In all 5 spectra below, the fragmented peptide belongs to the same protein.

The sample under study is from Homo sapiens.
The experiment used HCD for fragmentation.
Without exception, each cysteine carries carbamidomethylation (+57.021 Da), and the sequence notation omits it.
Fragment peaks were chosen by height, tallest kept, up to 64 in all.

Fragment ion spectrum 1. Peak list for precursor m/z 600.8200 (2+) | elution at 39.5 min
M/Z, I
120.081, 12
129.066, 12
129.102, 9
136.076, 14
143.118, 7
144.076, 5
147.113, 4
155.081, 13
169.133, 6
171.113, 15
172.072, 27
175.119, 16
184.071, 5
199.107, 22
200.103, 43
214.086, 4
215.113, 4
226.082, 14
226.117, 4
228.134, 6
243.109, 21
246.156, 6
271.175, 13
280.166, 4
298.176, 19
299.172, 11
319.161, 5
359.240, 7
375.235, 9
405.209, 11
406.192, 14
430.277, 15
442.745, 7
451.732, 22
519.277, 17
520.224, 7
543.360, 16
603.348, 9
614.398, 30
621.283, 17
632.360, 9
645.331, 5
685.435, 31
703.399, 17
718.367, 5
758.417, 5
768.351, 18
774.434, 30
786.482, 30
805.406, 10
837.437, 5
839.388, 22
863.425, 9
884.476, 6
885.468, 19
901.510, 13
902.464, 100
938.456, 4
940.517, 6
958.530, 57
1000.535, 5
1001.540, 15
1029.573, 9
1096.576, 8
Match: NGAGDTAALALAR - 0.99
Fragment assignments: y1 (175.119), y2 (246.156), y3 (359.240), y4 (430.277), y5 (543.360), y6 (614.398), y7 (685.435), y8 (786.482), y9 (901.510), y10 (958.530), y11 (1029.573), b2 (172.072), b3 (243.109), y9-NH3 (884.476), y9-NH3++ (442.745), y10-H2O (940.517), b3-NH3 (226.082), b11-NH3 (938.456), a2 (144.076), a3 (215.113)

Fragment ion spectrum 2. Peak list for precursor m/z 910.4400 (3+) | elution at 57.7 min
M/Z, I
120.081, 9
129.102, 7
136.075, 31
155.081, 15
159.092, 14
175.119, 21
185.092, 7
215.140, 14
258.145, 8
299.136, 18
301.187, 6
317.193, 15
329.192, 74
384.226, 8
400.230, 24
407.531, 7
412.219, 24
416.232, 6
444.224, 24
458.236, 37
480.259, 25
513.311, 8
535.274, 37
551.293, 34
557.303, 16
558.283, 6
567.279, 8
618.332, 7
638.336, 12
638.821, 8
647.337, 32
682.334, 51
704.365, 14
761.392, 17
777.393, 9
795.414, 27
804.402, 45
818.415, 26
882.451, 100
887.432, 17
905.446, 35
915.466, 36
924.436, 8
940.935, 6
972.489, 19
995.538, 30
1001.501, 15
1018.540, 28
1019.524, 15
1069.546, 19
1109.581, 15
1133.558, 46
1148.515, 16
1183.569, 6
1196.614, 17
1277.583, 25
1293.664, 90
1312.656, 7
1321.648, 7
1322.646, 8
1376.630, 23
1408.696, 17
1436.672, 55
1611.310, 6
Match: RLNFSGETLDSTDPSNLSLMAYAAR - 0.99
Fragment assignments: y1 (175.119), y3 (317.193), y4 (480.259), y5 (551.293), y6 (682.334), y7 (795.414), y8 (882.451), y9 (995.538), y10 (1109.581), y11 (1196.614), y12 (1293.664), y12++ (647.337), y13 (1408.696), b5 (618.332), b7 (804.402), b8 (905.446), b9 (1018.540), b10 (1133.558), b10++ (567.279), b12 (1321.648), b13 (1436.672), b17++ (924.436), y12-H2O++ (638.336), y12-NH3++ (638.821), b8-H2O (887.432), b8-H2O++ (444.224), b9-NH3 (1001.501), b10-H2O++ (558.283), internal PS (185.092), internal TL (215.140), internal PSN (299.136), internal PSNL (412.219), immonium F (120.081), immonium Y (136.075), b12 13C (1322.646)

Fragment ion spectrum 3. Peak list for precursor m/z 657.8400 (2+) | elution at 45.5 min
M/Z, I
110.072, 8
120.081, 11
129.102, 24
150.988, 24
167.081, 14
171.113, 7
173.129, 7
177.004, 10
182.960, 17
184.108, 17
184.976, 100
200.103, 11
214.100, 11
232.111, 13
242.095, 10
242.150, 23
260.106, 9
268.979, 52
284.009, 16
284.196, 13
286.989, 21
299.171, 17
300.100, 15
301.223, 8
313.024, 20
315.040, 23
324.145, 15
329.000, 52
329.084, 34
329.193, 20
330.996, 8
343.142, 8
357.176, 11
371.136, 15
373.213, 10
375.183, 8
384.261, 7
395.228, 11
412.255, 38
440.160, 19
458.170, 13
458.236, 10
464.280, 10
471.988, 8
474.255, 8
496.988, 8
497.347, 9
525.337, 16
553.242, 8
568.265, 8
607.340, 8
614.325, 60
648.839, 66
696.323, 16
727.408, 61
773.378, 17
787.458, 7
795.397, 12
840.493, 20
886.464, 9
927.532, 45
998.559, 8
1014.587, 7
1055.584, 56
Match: QMGASILGVEGPR - 0.90
Fragment assignments: y3 (329.193), y4 (458.236), y6 (614.325), y7 (727.408), y8 (840.493), y9 (927.532), y10 (998.559), y11 (1055.584), b2 (260.106), b2-H2O (242.095), b3-NH3 (300.100), b4-NH3 (371.136), b5-NH3 (458.170), a2 (232.111), parent-H2O++ (648.839), internal ILG (284.196)

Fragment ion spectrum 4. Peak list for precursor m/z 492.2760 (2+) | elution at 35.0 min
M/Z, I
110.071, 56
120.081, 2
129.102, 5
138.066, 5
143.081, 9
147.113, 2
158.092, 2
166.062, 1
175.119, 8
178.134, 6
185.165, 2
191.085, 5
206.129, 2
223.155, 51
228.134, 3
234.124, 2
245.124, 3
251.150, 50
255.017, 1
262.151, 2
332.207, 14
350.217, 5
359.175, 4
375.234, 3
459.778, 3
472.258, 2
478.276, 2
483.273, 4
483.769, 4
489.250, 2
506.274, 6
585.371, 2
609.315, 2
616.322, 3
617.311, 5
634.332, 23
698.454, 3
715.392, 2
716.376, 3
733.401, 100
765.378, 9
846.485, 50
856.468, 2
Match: HLVQMLSR - 0.99
Fragment assignments: y1 (175.119), y2 (262.151), y3 (375.234), y4 (506.274), y5 (634.332), y6 (733.401), y7 (846.485), b2 (251.150), b3 (350.217), b4 (478.276), b5 (609.315), y1-NH3 (158.092), y2-NH3 (245.124), y4-NH3 (489.250), y5-H2O (616.322), y5-NH3 (617.311), y6-H2O (715.392), y6-NH3 (716.376), b3-H2O (332.207), a2 (223.155), parent-H2O++ (483.273), internal VQ (228.134), internal VQM (359.175), internal LVQM (472.258), immonium H (110.071)

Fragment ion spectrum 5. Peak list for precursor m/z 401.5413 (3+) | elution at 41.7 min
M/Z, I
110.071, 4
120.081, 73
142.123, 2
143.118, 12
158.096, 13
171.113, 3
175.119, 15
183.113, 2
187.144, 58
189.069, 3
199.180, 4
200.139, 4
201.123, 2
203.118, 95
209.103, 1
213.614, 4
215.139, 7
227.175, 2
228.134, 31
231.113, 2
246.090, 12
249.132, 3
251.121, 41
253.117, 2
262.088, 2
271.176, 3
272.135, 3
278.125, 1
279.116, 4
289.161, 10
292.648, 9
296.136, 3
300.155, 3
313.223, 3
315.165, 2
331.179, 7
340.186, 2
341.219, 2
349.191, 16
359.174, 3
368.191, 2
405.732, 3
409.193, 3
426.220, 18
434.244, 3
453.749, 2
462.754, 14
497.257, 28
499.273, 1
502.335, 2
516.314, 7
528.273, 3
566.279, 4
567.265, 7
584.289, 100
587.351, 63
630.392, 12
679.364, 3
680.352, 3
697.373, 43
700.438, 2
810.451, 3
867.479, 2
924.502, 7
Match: FMGGLLSAHNR - 0.99
Fragment assignments: y1 (175.119), y2 (289.161), y3 (426.220), y3++ (213.614), y4 (497.257), y4++ (249.132), y5 (584.289), y5++ (292.648), y6 (697.373), y6++ (349.191), y7 (810.451), y7++ (405.732), y8 (867.479), y8++ (434.244), y9 (924.502), y9++ (462.754), y10++ (528.273), b2 (279.116), y2-NH3 (272.135), y3-NH3 (409.193), y5-H2O (566.279), y5-NH3 (567.265), y6-H2O (679.364), y6-NH3 (680.352), y6-H2O++ (340.186), y9-H2O++ (453.749), a2 (251.121), internal GL-CO (143.118), internal GL (171.113), internal LS-H2O (183.113), internal MG (189.069), internal LL-CO (199.180), internal LS (201.123), internal AH (209.103), internal LL (227.175), internal GGL (228.134), internal MGG (246.090), internal SAH-H2O (278.125), internal SAH (296.136), internal GGLL (341.219), internal MGGL (359.174), immonium H (110.071), immonium F (120.081)

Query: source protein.
NLR family member X1 (NLRX1, Q86UT6).

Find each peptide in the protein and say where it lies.
HLVQMLSR (349-356), RLNFSGETLDSTDPSNLSLMAYAAR (403-427), QMGASILGVEGPR (596-608), FMGGLLSAHNR (626-636), NGAGDTAALALAR (845-857).

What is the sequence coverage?
70 of 975 residues covered (7%).